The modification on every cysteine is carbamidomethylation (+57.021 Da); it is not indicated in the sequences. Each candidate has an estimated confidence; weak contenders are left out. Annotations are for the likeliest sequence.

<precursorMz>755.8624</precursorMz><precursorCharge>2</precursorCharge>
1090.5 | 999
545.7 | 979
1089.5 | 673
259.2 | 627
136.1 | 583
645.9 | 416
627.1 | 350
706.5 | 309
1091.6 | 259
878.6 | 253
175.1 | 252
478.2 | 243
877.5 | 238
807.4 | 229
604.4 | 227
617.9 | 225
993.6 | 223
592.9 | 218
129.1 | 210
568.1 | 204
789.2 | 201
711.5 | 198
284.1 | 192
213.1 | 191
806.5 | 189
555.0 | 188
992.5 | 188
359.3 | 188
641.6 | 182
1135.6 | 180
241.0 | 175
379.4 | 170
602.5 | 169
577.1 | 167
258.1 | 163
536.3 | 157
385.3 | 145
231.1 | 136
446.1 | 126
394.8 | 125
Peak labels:
y1 +R	175.1
y3 +FG	379.4
y4 +V	478.2
y7 +TQV	806.5
y8 +A	877.5
y9 +D	992.5
y10 +P	1089.5
y10(2+)	545.7
y11(2+) +Y	627.1
b2 +EE	259.2
y7-H2O(2+)	394.8
y11-H2O(2+)	617.9
b2-H2O	241.0
a2	231.1
Imm-Y	136.1
Best hit: EEYPDATQVVFGR (0.99)
Chemical formula: C67H99N17O23 | Precursor mass error: +0.2 ppm | Share of listed intensity explained: 46% | Bonds covered: 8 of 12 | Protein: Endoplasmic reticulum protein 44 (erp44, Q6P3G9) | Location: 77-89 | Order not shown by the fragments: T7-V9, F11-G12

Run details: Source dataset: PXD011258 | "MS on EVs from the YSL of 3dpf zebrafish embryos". The sample was prepared from Danio rerio. Proteins were cut into peptides with trypsin. Run on LTQ Orbitrap, fragmented with HCD. Expect fragment mass errors of up to 0.5 m/z.